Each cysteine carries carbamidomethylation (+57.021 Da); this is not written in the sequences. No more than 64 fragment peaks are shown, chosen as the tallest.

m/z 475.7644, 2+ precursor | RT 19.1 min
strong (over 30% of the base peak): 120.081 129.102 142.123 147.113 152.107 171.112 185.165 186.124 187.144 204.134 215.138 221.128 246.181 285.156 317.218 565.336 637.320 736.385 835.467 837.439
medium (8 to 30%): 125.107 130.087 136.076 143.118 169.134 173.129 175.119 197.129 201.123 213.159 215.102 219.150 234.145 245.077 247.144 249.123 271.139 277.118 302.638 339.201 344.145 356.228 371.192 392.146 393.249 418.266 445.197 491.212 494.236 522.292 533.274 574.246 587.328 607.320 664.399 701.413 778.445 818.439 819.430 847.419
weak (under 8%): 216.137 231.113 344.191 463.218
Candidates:
* LTVDEFVK (99%)
Modifications: none | Chemical formula: C44H71N9O14 | Calculated monoisotopic mass: 949.5120 Da | Explained intensity: 44% | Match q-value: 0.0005 | Source protein: ribose-5-phosphate isomerase (LOC100828827, I1GMM6) | Species: Brachypodium distachyon | Precursor neutral mass: 949.514 Da | Stretches of unproven order: none
Explained peaks: immonium F = 120.08, y1-H2O = 129.10, y1-NH3 = 130.09, y1 = 147.11, a2 = 187.14, b2-H2O = 197.13, b2 = 215.14, y2 = 246.18, internal VDE = 344.15, internal DEF = 392.15, y3 = 393.25, internal VDEF = 491.21, y4 = 522.29, y5 = 637.32, y6 = 736.39, y7-H2O = 819.43, y7 = 837.44

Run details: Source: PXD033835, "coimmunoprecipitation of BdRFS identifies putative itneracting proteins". The sample analysed here came from Brachypodium distachyon. Experimental condition: material: leaf; health: healthy; extract: co-immunoprecipitation eluate, in-gel trypsin digest. The protease here was trypsin. Mass spectrometer Q Exactive HF, fragmentation HCD.